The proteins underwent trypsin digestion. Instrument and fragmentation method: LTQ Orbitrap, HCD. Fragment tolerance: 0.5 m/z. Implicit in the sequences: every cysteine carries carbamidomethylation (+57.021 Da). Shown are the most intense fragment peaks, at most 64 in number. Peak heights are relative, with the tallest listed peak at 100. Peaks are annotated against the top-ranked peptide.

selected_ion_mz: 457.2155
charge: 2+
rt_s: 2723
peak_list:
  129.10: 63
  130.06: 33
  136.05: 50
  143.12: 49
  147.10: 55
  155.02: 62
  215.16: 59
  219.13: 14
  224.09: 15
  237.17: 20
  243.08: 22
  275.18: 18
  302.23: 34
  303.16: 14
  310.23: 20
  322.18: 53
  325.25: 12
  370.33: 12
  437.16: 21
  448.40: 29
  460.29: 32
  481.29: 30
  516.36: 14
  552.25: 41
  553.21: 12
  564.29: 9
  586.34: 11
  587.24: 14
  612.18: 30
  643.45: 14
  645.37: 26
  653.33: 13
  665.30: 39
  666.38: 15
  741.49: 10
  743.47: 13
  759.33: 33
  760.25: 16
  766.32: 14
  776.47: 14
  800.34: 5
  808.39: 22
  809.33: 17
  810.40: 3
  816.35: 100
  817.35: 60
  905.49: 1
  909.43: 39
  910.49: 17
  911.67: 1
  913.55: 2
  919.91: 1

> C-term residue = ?
Lysine, i.e. K.

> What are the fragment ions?
y1 +K (147.10) | y2 +Y (310.23) | y4 +GN (481.29) | y5 +M (612.18) | y6 +F (759.33) | y7 +G (816.35) | b2 +PG (155.02) | b3 +F (302.23) | y1-H2O (129.10) | b6-H2O (586.34) | b6-NH3 (587.24) | parent-H2O^2+ (448.40) | immonium Y (136.05) | y6 isotope (760.25) | y7 isotope (817.35)

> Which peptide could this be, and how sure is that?
1. PGFMGNYK | 99%

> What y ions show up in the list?
y1, y2, y4, y5, y6 and y7.

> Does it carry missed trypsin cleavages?
There are none.